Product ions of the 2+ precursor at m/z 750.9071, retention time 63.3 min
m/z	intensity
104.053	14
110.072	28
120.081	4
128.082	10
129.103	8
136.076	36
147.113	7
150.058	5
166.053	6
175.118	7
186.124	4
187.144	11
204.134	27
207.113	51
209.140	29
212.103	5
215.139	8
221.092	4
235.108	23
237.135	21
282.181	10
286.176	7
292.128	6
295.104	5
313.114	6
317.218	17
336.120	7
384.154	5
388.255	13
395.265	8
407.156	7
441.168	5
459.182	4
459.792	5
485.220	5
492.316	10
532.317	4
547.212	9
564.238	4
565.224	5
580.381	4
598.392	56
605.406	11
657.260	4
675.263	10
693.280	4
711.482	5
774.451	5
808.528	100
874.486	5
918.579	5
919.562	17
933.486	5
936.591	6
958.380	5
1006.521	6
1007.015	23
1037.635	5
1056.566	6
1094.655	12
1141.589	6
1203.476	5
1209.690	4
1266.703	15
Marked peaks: [(147.113, "y_1 +K"), (204.134, "y_2 +G"), (317.218, "y_3 +L"), (388.255, "y_4 +A"), (598.392, "y_6 +PL"), (711.482, "y_7 +L"), (808.528, "y_8 +P"), (936.591, "y_9 +Q"), (1037.635, "y_10 +T"), (1094.655, "y_11 +G"), (1209.690, "y_12 +D"), (1266.703, "y_13 +G"), (235.108, "b_2 +AY"), (292.128, "b_3 +G"), (407.156, "b_4 +D"), (565.224, "b_6 +GT"), (693.280, "b_7 +Q"), (129.103, "y_1-H2O"), (186.124, "y_2-H2O"), (919.562, "y_9-NH3"), (547.212, "b_6-H2O"), (207.113, "a_2"), (221.092, "int YG"), (282.181, "int PLA"), (336.120, "int YGD"), (395.265, "int LPLA"), (492.316, "int PLPLA"), (136.076, "imm. Y")]
Sequence: AYGDGTQPLPLALGK, probability 99%
Molecular formula: C68H109N17O21
Calculated monoisotopic mass: 1499.7984 Da
Mass error: +0.8 ppm
Intensity explained: 62%
Cleavages seen: 12 of 14
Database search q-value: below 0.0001
Protein's organism: Paracoccus denitrificans
Stretches of unproven order: A1-Y2, P10-L11

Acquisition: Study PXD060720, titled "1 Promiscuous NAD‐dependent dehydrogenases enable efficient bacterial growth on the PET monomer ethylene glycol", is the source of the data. Sample source (organism): Paracoccus denitrificans SD1. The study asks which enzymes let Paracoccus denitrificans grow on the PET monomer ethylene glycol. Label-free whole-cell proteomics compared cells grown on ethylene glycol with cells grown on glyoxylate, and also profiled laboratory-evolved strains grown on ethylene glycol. Conditions of this sample: material: cells. Digested with trypsin. Setup: Orbitrap Exploris 480, HCD.